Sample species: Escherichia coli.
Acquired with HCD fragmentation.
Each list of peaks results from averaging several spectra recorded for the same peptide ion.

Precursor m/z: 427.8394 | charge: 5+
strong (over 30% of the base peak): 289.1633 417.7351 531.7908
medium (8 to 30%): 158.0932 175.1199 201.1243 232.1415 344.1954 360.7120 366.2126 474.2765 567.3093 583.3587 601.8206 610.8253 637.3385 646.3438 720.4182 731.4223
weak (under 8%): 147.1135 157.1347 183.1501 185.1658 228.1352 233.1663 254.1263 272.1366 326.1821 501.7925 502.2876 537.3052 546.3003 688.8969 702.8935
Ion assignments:
y1: 175.1199
y2: 232.1415
y3: 289.1633
y6: 546.3003
y8: 731.4223
y8++: 366.2126
y11++: 501.7925
y12++: 537.3052
b5: 583.3587
b6: 720.4182
b6++: 360.7120
b7++: 417.7351
b8++: 474.2765
b9++: 531.7908
b10++: 567.3093
b11++: 610.8253
b12++: 646.3438
b13++: 702.8935
y1-NH3: 158.0932
y3-NH3: 272.1366
b11-H2O++: 601.8206
b12-H2O++: 637.3385
NL internal: 228.1352
KGTG internal: 344.1954
y11++ M+1: 502.2876
Putative peptide: RLLAEHNLDASAIKGTGVGGR
Assignment confidence: 99%
Mods: none
Share of listed intensity explained: 90%
Bond coverage: 13 of 20
Taxon: Escherichia coli